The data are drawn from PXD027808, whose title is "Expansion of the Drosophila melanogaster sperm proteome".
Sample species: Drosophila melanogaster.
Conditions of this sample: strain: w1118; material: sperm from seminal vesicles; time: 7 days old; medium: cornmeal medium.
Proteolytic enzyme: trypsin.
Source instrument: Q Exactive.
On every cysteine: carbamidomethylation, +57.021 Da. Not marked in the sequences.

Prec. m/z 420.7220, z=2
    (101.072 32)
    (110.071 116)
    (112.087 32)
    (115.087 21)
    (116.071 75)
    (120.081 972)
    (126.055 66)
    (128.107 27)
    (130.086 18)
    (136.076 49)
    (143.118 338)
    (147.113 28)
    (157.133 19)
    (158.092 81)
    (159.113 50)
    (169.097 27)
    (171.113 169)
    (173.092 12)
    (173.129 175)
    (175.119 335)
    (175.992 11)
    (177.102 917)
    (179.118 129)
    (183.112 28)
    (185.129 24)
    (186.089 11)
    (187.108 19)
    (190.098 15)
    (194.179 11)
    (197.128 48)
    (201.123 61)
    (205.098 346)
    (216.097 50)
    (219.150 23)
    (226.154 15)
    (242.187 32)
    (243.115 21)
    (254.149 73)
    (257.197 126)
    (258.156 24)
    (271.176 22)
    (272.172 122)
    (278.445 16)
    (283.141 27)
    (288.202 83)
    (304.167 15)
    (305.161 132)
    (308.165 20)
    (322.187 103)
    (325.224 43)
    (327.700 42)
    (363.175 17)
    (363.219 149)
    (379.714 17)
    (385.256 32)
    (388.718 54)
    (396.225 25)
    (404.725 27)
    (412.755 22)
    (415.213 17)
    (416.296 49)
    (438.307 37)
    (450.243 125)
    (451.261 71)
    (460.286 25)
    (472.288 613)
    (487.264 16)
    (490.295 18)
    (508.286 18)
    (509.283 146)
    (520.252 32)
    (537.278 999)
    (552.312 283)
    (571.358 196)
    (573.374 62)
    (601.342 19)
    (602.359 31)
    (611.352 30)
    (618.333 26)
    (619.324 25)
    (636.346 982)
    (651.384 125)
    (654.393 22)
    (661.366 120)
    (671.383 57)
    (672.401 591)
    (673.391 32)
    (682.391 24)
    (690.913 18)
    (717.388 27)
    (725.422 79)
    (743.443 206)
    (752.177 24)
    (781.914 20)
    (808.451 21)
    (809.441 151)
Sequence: GFVSQFR
Conf.: 0.98
Precursor error: +0.5 ppm | Backbone bonds with an ion: 5 of 6 | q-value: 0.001 | Protein match: Dynein-1, subspecies f (Dhc98D, Q9VAV5) | Protein positions: 1529-1535 | Neutral mass: 839.429 Da | Residues whose order the peaks leave open: G1-F2
Peaks accounted for:
537.28: y4
636.35: y5
120.08: immonium F
177.10: a2
205.10: b2
175.12: y1
305.16: y2-NH3
450.24: y3
322.19: y2
158.09: y1-NH3
216.10: internal SQ
159.11: internal VS-CO
112.09: immonium R-NH3
101.07: immonium Q
520.25: y4-NH3
169.10: internal VS-H2O
618.33: y5-H2O
619.32: y5-NH3
187.11: internal VS
304.17: b3